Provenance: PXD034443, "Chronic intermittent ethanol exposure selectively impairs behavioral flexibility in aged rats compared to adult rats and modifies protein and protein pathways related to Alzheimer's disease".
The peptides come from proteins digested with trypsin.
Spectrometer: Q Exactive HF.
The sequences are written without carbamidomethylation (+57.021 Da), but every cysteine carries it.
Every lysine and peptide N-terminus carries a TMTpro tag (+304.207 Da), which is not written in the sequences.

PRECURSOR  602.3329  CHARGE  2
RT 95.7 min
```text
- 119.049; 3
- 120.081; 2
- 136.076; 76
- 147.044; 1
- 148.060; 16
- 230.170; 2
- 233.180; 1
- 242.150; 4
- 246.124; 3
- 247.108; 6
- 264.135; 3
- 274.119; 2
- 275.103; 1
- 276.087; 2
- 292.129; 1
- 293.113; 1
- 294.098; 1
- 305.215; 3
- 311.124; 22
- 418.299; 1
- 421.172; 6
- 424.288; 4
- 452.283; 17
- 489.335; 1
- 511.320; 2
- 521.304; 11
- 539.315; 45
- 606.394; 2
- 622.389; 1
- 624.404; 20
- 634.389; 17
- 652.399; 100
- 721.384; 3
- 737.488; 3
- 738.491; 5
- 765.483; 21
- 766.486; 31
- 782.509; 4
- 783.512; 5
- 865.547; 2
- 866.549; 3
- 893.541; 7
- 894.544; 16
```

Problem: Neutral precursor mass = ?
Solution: 1202.651 Da [(m/z − 1.00728) × 2].

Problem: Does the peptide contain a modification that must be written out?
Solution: None.

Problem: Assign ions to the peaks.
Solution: 120.081 is imm F, 136.076 is imm Y, 148.060 is y1+, 242.150 is internal-LQ, 264.135 is internal-QY-CO, 292.129 is internal-QY, 293.113 is y2-H2O+, 305.215 is intact tag, 311.124 is y2+, 421.172 is y3-H2O+, 424.288 is a1+, 452.283 is b1+, 511.320 is a2+, 521.304 is b2-H2O+, 539.315 is b2+, 624.404 is a3+, 634.389 is b3-H2O+, 652.399 is b3+, 737.488 is a4+, 765.483 is b4+, 865.547 is a5+, 893.541 is b5+

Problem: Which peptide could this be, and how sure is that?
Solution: FSLLQYE (confidence 99%)

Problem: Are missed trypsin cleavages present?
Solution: No missed cleavages.